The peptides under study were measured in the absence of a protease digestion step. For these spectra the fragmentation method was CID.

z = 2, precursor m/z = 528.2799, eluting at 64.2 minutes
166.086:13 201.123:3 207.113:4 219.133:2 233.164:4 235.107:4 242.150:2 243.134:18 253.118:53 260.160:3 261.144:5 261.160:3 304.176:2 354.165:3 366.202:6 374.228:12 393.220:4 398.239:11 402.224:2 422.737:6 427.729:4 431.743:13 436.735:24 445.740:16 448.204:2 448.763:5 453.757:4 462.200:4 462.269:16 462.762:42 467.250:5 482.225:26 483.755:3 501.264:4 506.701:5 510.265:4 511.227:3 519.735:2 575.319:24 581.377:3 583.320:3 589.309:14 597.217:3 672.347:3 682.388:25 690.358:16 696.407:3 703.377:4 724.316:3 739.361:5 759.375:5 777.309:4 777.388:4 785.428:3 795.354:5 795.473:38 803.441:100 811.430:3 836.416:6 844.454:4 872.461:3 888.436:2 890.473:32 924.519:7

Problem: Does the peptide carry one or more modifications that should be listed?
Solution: No, nothing to report.

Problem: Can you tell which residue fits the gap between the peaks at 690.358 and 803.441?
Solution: A residue mass of 113.084, that of leucine or isoleucine (L/I), matches the observed gap of 113.083.

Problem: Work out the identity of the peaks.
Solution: b7 (803.441) | y2 (253.118) | b8 (890.473) | b8-18^2 (436.735) | b8^2 (445.740) | b6 (690.358) | b5 (589.309) | y1 (166.086) | y3 (366.202) | y4 (467.250) | b7-18^2 (393.220) | y2-18 (235.107) | b6-18 (672.347) | b8-18 (872.461) | b7-18 (785.428) | internal IS (201.123) | b7^2 (402.224) | b2 (304.176)

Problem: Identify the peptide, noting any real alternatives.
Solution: {"FRDGLTISF": "confident"}
Probably co-isolated: TRDPLVIEL/2 at m/z 528.31, with y2 (261.144) | y3 (374.228) | b5 (583.320) | b6 (682.388) | b7 (795.473) | b8 (924.519)